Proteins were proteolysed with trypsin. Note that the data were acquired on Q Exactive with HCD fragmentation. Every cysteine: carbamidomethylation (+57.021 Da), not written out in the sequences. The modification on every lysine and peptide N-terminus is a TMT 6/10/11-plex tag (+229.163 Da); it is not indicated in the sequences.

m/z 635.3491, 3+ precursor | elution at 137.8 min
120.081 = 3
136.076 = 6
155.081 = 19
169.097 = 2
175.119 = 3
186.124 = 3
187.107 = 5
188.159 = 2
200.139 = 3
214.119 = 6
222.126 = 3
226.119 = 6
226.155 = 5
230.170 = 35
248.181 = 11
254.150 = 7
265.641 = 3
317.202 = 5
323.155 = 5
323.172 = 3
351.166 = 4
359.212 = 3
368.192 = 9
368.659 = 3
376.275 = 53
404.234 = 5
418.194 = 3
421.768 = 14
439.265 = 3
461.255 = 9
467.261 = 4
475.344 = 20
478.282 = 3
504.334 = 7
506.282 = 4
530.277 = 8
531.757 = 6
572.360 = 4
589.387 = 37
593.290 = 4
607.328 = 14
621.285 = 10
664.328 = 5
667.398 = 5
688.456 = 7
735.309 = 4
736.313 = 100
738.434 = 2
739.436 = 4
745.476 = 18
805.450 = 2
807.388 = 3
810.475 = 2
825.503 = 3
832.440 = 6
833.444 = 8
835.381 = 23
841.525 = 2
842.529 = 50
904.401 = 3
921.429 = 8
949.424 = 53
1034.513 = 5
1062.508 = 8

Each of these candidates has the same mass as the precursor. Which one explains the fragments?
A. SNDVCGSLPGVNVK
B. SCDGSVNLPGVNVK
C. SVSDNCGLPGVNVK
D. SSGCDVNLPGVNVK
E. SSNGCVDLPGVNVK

Select D (SSGCDVNLPGVNVK). Ion types: b and y; matched: 10 for A, 12 for B, 10 for C, 15 for D and 11 for E.

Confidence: 0.99
Explained peaks: 155.081 internal-PG, 186.124 internal-VN-CO, 214.119 internal-VN, 230.170 cleaved tag, 254.150 internal-PGV, 317.202 b1, 368.192 internal-PGVN, 376.275 y1, 404.234 b2, 421.768 y6++, 461.255 b3, 467.261 internal-PGVNV, 475.344 y2, 572.360 y3-NH3, 589.387 y3, 593.290 a4, 621.285 b4, 688.456 y4, 736.313 b5, 745.476 y5, 807.388 a6, 825.503 y6-NH3, 835.381 b6, 842.529 y6, 921.429 a7, 949.424 b7, 1034.513 a8, 1062.508 b8